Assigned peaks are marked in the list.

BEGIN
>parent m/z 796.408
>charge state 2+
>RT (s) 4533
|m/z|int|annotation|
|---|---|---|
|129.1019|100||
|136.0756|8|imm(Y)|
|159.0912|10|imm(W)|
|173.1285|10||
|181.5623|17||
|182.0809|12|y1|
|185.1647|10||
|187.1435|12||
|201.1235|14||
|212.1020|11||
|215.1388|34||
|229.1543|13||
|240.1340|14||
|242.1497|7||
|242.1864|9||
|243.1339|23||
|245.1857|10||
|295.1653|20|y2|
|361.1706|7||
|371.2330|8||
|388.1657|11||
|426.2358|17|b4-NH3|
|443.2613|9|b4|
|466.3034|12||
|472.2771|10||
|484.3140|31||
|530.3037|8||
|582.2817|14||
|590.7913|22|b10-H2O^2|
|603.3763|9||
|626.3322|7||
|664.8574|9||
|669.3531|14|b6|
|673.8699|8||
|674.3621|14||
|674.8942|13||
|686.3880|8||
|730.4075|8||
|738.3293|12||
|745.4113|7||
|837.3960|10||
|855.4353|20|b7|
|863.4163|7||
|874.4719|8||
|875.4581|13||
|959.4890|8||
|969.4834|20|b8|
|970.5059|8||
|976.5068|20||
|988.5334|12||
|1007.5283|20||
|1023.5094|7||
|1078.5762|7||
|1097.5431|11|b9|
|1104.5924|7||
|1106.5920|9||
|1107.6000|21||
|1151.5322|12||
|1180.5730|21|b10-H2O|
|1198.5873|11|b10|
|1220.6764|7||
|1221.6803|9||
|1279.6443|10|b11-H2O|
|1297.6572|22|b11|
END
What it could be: {"KSLNPEWNQTVIY": "very high, 99%"}
Mods: none
Molecular formula: C73H110N18O22
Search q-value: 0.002
From protein: Protein piccolo (PCLO, Q9Y6V0)
Residues: 4762-4774
Taxon: Homo sapiens
Specificity: one end was not made by the enzyme
Order taken from the database: K1-N4, P5-E6

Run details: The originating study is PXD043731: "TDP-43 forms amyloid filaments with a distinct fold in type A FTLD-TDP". The sample comes from Homo sapiens. The enzyme used for digestion was chymotrypsin. Fragmentation by HCD; spectra measured on Orbitrap Eclipse.